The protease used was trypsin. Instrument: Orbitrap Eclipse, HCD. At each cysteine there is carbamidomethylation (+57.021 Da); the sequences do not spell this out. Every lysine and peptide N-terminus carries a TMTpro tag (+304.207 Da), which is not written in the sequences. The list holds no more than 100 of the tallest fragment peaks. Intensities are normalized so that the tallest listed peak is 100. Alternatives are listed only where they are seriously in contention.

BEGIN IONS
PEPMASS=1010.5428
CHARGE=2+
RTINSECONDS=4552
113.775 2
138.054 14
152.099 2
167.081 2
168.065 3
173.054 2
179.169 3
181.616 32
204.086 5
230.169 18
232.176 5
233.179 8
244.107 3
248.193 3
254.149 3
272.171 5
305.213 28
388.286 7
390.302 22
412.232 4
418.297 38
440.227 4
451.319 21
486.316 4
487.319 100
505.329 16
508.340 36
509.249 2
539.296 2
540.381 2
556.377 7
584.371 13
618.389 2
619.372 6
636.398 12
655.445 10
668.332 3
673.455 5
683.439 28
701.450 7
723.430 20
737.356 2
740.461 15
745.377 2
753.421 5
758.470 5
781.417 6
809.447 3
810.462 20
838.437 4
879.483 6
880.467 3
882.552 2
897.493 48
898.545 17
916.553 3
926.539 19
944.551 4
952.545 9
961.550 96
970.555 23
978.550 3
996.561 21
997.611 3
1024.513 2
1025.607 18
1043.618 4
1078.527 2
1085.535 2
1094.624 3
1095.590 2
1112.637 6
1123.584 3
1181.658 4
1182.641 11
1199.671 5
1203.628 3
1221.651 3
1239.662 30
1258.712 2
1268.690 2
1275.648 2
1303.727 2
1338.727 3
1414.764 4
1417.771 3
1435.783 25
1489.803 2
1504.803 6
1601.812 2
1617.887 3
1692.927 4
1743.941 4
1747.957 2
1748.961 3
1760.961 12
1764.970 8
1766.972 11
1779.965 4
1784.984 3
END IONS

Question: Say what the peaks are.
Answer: 451.319 (y1 +K), 508.340 (y2 +G), 636.398 (y3 +Q), 723.430 (y4 +S), 810.462 (y5 +S), 897.493 (y6 +S), 996.561 (y7 +V), 1182.641 (y8 +W), 1239.662 (y9 +G), 1338.727 (y10 +V), 1435.783 (y11 +P), 418.297 (b1 +L), 781.417 (b4 +S[Phospho]PV), 838.437 (b5 +G), 1024.513 (b6 +W), 1123.584 (b7 +V), 618.389 (y3-H2O), 619.372 (y3-NH3), 879.483 (y6-H2O), 880.467 (y6-NH3), 978.550 (y7-H2O), 1221.651 (y9-H2O), 1417.771 (y11-H2O), 1504.803 (y12-H3PO4), 487.319 (b2-H3PO4), 584.371 (b3-H3PO4), 683.439 (b4-H3PO4), 740.461 (b5-H3PO4), 926.539 (b6-H3PO4), 1025.607 (b7-H3PO4), 1112.637 (b8-H3PO4), 1199.671 (b9-H3PO4), 1414.764 (b11-H3PO4), 390.302 (a1), 753.421 (a4), 1095.590 (a7), 961.550 (parent-H3PO4^2+), 244.107 (int GW), 254.149 (int PVG), 440.227 (int PVGW), 539.296 (int PVGWV), 305.213 (tag ion)

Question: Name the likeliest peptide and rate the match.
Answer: LS[Phospho]PVGWVSSSQGK
Estimated probability: 0.99
Runners-up: none in contention

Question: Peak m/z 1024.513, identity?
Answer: The m/z 1024.513 peak is b6, meaning the first 6 residues (LSPVGW), charge 1+.

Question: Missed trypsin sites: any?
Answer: None present.

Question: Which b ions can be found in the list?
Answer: b1, b4, b5, b6 and b7.

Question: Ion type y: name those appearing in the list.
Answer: y1, y2, y3, y4, y5, y6, y7, y8, y9, y10 and y11.